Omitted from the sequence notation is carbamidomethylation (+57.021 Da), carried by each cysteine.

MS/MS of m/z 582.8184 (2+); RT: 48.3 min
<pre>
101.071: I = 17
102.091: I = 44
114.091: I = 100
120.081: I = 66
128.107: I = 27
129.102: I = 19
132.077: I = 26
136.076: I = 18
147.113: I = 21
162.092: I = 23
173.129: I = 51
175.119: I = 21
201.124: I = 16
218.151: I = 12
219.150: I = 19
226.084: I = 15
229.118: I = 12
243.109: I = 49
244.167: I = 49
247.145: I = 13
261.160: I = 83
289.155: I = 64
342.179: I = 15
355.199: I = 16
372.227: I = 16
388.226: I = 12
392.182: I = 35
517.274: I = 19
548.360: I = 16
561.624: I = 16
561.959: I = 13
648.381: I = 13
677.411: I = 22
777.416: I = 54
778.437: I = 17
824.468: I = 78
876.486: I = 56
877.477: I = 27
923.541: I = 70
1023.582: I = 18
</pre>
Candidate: [Acetyl]-VFVEYIQPK (almost certain, 99%)
Modified residues: acetylation on the N-terminus
Molecular formula: C57H85N11O15
Monoisotopic mass: 1163.6227 Da
Error: -0.4 ppm
Share of listed intensity explained: 56%
Backbone bonds with an ion: 6 of 8
Organism: Homo sapiens
Observed mass: 1163.622 Da
Ions assigned: 114.09 a1; 261.16 a2; 120.08 imm. F; 289.16 b2; 876.49 y7; 777.42 y6; 244.17 y2; 392.18 internal VEY; 147.11 y1; 129.10 y1-H2O; 219.15 internal FV-CO; 517.27 b4; 136.08 imm. Y; 101.07 imm. Q; 372.23 y3; 355.20 y3-NH3; 201.12 internal VE-CO; 247.15 internal FV; 648.38 y5; 229.12 internal VE; 388.23 b3

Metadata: Origin (species): Homo sapiens. The digest was prepared with trypsin. Peptides were fragmented with HCD.